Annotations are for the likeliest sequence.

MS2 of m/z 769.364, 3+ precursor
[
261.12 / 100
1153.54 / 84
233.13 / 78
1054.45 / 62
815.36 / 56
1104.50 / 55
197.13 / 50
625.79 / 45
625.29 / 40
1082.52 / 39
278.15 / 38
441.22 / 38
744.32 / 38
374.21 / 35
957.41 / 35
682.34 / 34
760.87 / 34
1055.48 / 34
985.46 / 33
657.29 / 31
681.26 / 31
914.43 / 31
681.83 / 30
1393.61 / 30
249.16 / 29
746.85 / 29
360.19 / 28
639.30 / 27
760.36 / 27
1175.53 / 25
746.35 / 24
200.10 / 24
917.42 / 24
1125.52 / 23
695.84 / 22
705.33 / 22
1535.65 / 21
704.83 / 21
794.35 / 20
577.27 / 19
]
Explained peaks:
278.15,y2+
441.22,y3+
657.29,y5+
744.32,y6+
815.36,y7+
914.43,y8+
985.46,y9+
1082.52,y10+
1535.65,y14+
917.42,y17++
1055.48,y19++
197.13,b2+
360.19,b3+
1153.54,b10+
261.12,y2-NH3+
200.10,AQ internal
374.21,PYI internal
Rank 1: VPYIAQVMNDAPAVASTDYMK, carrying a sodium ion in place of a proton (+21.982 Da) at an undetermined site, fairly high, 90%
Precursor neutral mass: 2305.070 Da

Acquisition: Recorded for this sample: organism: Escherichia coli prey with Bdellovibrio bacteriovorus predator; strain: B. bacteriovorus HD100 Δbd0875 on E. coli S17-1; material: empty bdelloplasts enriched by Percoll gradient; genotype: predator deletion of bd0875 (MIDAS adhesin). The digesting enzyme was trypsin. The instrument in this experiment was Q Exactive; ions were fragmented by HCD.